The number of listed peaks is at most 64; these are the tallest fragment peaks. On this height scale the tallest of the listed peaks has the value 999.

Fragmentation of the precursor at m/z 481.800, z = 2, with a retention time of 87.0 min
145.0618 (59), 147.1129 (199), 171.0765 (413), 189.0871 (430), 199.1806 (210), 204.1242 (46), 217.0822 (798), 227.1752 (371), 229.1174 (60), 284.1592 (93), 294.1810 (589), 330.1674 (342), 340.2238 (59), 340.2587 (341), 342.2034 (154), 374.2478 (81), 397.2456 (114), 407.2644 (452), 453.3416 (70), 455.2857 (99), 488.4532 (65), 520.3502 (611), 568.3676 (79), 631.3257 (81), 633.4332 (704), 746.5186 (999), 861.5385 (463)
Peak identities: [(147.1129, "y1 +K"), (294.1810, "y2 +F"), (407.2644, "y3 +L"), (520.3502, "y4 +I"), (633.4332, "y5 +L"), (746.5186, "y6 +L"), (861.5385, "y7 +D"), (217.0822, "b2 +TD"), (330.1674, "b3 +L"), (189.0871, "a2"), (199.1806, "int(LL-CO)"), (227.1752, "int(LL)"), (229.1174, "int(DL)"), (340.2587, "int(LLI)"), (342.2034, "int(DLL)"), (453.3416, "int(LLIL)"), (455.2857, "int(DLLI)")]
Putative peptide: TDLLILFK
Assignment confidence: high, 99%
Could also be: n/a
Modifications: none | Formula: C47H79N9O12 | Calculated monoisotopic mass: 961.5848 Da | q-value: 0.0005 | From protein: Lupus La protein (SSB, P05455) | Position in protein: 178-185 | Species: Homo sapiens | Precursor neutral mass: 961.585 Da | Cleavage: one end was not made by the enzyme

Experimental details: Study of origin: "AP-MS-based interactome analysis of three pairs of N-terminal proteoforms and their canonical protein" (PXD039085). This one is from Homo sapiens. Experimental condition: strain: HEK293T; material: cells (anti-FLAG pull-down from lysate); treatment: bait PAIP1-FLAG canonical (full-length). The peptides come from proteins digested with trypsin. Fragmentation: HCD; instrument: Q Exactive HF.